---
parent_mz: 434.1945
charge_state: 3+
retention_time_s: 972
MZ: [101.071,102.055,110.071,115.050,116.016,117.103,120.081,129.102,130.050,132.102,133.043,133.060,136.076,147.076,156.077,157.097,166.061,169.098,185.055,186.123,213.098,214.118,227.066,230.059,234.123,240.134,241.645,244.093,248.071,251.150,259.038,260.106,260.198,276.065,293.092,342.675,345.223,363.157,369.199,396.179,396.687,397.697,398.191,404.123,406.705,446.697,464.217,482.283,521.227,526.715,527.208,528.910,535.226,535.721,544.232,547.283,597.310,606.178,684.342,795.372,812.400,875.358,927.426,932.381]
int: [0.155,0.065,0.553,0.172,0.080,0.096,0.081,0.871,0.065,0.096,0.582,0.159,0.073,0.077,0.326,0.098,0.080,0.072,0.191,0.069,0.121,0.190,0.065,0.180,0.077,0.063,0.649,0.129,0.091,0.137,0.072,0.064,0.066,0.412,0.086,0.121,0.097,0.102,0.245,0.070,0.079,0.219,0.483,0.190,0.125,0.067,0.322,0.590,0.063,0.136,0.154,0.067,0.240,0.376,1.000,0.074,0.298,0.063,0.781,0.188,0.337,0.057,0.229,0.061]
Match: GGVC(cam)DQSDIRGH (prob. 0.99)
Modifications: carbamidomethylation on C4
Formula: C50H81N19O20S
Matched intensity: 79%
Backbone bonds with an ion: 10 of 11
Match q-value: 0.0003
Protein match: Lon protease homolog 2, peroxisomal (LONP2, Q86WA8)
Location: 402-413
Taxon: Homo sapiens
Observed mass: 1299.562 Da
Explained peaks:
immonium Q	101.07
immonium H	110.07
b2	115.05
int. GV-CO	129.10
immonium C(cam)	133.04
y1	156.08
int. GV	157.10
a3	186.12
y2	213.10
b3	214.12
y4^2	241.65
int. DQ	244.09
int. C(cam)D-CO	248.07
int. VC(cam)	260.11
int. C(cam)D	276.07
y6^2	342.68
y9^3	363.16
y3	369.20
y10^3	396.18
y7-H2O^2	397.70
y7-NH3^2	398.19
int. C(cam)DQ	404.12
y7^2	406.71
y8^2	464.22
y4	482.28
y9-H2O^2	535.23
y9-NH3^2	535.72
y9^2	544.23
y5	597.31
y6	684.34
y7-NH3	795.37
y7	812.40
y8	927.43
b9	932.38

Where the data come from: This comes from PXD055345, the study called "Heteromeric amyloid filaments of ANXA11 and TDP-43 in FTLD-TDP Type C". Organism(s): Homo sapiens. Sample details: material: prefrontal cortex, sarkosyl-insoluble filament extract; clinical group: FTLD-TDP type C; extract: sarkosyl-insoluble, chymotrypsin digest; fraction: 1. The sample was digested using chymotrypsin. Data were collected with HCD fragmentation on Q Exactive Plus.